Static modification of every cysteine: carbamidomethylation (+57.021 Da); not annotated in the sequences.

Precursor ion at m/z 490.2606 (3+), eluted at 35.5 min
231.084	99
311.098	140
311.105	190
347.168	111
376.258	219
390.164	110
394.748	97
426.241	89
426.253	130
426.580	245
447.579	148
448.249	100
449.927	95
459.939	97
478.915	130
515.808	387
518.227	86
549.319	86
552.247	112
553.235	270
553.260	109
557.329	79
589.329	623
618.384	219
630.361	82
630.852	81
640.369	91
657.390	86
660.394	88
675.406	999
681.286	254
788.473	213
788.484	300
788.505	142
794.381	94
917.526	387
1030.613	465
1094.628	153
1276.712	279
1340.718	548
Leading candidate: GAYM[+15.9949]IEIGEITKK [near certain, 99%]
PTMs: oxidation on M4 | Formula: C65H109N15O21S | Calculated mass: 1467.7643 Da | Backbone bonds with an ion: 8 of 12 | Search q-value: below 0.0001
Annotation:
mz,ion
311.11,int(YM[+15.9949])
376.26,y3
394.75,y7²⁺
447.58,y11³⁺
515.81,y9²⁺
552.25,b5
553.24,int(YM[+15.9949]IE)
557.33,y10-CH4SO²⁺
589.33,y10²⁺
618.38,y5
657.39,y6-H2O
675.41,y6
681.29,b6
788.48,y7
794.38,b7
917.53,y8
1030.61,y9
1276.71,y11-CH4SO
1340.72,y11

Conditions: The biological source of the sample is Chryseobacterium nematophagum. Conditions of this sample: material: culture supernatant (secreted proteins); genotype: wild type; time: overnight culture; extract: TCA precipitation. Cleavage enzyme: trypsin. Instrument | timsTOF HT.